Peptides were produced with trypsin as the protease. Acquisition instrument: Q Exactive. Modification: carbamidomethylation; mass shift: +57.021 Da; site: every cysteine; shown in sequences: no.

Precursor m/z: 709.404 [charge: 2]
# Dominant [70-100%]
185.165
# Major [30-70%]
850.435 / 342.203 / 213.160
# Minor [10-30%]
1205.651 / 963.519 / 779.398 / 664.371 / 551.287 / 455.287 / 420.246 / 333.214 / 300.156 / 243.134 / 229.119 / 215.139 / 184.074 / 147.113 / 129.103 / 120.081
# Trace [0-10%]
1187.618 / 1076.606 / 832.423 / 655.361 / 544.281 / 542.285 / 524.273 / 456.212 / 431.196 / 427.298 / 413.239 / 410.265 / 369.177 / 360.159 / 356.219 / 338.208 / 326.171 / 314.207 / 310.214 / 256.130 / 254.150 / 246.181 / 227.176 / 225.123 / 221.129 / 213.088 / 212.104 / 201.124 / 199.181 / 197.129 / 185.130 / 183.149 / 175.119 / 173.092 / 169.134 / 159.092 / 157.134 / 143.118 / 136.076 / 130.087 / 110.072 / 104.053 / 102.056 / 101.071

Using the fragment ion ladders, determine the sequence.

The precursor's neutral mass is 1416.793 Da, given m/z 709.404 and charge 2+.

With water plus a proton (19.018) as the starting point, the y ladder from the C-terminus reads:
y1 147.113: +128.095 = K
y2 246.181: +99.068 = V
y3 333.214: +87.033 = S
y4 420.246: +87.032 = S
y5 551.287: +131.041 = M
y6 664.371: +113.084 = L/I
y7 779.398: +115.027 = D
y8 850.435: +71.037 = A
y9 963.519: +113.084 = L/I
y10 1076.606: +113.087 = L/I
y11 1205.651: +129.045 = E
Whole peptide (MH+) minus the last y ion: 212.15 = a mass that would fit L/I + V

b series, N-terminal residue first, counted from a proton (1.007):
b2 213.160: +212.153 = a mass that would fit L/I + V
b3 342.203: +129.043 = E
b4 455.287: +113.084 = L/I

These steps get as far as [gap 212.153]ELLADLMSSVK, leaving the gaps open. Each L may be isoleucine.

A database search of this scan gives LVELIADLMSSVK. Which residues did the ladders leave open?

212.153 Da is LV, whose residues add up to 212.152.
Total: 1416.790 Da calculated, 1416.793 Da from the precursor.

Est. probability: 0.99
Peak assignments:
m/z 147.113: y1
m/z 246.181: y2
m/z 333.214: y3
m/z 420.246: y4
m/z 551.287: y5
m/z 664.371: y6
m/z 779.398: y7
m/z 850.435: y8
m/z 963.519: y9
m/z 1076.606: y10
m/z 1205.651: y11
m/z 213.160: b2
m/z 342.203: b3
m/z 455.287: b4
m/z 129.103: y1-H2O
m/z 130.087: y1-NH3
m/z 832.423: y8-H2O
m/z 185.165: a2
m/z 314.207: a3
m/z 157.134: int(IA-CO)
m/z 185.130: int(IA)
m/z 199.181: int(LI-CO)
m/z 201.124: int(VE-CO)
m/z 215.139: int(EL-CO)
m/z 225.123: int(EL-H2O)
m/z 227.176: int(LI)
m/z 229.119: int(VE)
m/z 243.134: int(EL)
m/z 300.156: int(IAD)
m/z 338.208: int(ELI-H2O)
m/z 356.219: int(ELI)
m/z 360.159: int(DLM)
m/z 413.239: int(LIAD)
m/z 431.196: int(ADLM)
m/z 102.056: E immonium
m/z 104.053: M immonium